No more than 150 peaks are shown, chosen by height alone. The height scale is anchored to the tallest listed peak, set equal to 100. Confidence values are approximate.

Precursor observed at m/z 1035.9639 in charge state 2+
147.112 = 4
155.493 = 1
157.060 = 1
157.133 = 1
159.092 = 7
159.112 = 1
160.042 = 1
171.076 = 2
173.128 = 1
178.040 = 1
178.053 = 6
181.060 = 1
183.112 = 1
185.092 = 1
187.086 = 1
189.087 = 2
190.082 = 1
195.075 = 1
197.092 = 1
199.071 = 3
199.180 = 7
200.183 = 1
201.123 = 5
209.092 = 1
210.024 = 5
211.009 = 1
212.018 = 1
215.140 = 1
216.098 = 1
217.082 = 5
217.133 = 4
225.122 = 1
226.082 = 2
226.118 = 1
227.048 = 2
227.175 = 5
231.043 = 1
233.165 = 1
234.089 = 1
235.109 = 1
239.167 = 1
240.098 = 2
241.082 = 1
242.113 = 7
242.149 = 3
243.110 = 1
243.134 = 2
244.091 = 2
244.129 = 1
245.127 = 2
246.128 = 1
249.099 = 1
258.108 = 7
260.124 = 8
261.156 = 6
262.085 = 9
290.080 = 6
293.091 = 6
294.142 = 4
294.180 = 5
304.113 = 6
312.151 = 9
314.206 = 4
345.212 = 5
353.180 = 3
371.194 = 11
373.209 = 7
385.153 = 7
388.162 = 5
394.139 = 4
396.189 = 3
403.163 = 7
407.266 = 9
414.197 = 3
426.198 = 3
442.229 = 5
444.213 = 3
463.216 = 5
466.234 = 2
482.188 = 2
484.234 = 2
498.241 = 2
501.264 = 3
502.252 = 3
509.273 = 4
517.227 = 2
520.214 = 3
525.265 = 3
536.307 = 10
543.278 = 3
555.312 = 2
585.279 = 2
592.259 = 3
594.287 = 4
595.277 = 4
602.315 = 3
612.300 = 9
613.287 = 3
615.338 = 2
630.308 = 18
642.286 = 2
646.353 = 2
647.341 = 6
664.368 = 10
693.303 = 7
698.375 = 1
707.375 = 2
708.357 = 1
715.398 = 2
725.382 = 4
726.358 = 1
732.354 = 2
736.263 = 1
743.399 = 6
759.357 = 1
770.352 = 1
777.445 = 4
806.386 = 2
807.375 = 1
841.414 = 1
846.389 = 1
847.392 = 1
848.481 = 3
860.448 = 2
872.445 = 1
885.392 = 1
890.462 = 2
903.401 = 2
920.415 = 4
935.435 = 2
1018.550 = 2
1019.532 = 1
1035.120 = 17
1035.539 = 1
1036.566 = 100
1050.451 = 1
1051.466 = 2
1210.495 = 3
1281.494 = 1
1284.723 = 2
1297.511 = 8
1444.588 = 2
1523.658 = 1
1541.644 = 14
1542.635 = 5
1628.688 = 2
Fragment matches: 147.11 [y1+], 261.16 [y2+], 463.22 [y4+], 592.26 [y5+], 693.30 [y6+], 806.39 [y7+], 935.44 [y8+], 1050.45 [y9+], 1210.50 [y10+], 1297.51 [y11+], 1444.59 [y12+], 1541.64 [y13+], 1628.69 [y14+], 227.18 [b2+], 314.21 [b3+], 244.13 [y2-NH3+], 517.23 [y9-NH3++], 1523.66 [y13-H2O+], 199.18 [a2+], 200.18 [a2+ isotope], 1542.64 [y13+ isotope]
Assignment: LLSESPFSC[+57.0215]DELTESDNK, 0.95
Modified residues: carbamidomethylation on C9
Formula: C86H135N21O36S
Monoisotopic mass: 2069.9099 Da
Backbone bonds with an ion: 15 of 17
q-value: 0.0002
Protein: A-kinase anchor protein 4 (Akap4, Q60662)
Organism: Mus musculus

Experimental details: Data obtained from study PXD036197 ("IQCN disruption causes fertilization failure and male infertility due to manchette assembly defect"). The sample was taken from Mus musculus. The study examines how loss of the IQ-motif protein IQCN causes sperm head defects and fertilization failure. Calmodulin was immunoprecipitated from testes of wild-type and Iqcn knockout mice (two per group) and co-precipitated proteins were quantified label-free by LC-MS to find calmodulin-binding proteins altered by IQCN loss. The sample: strain: C57BL/6J; material: testis; time: 8 weeks of age; extract: calmodulin immunoprecipitation eluate. Proteolysis: trypsin. Instrument: Q Exactive HF. Multiply charged fragments may be listed at their singly charged m/z, since the data were charge-deconvoluted.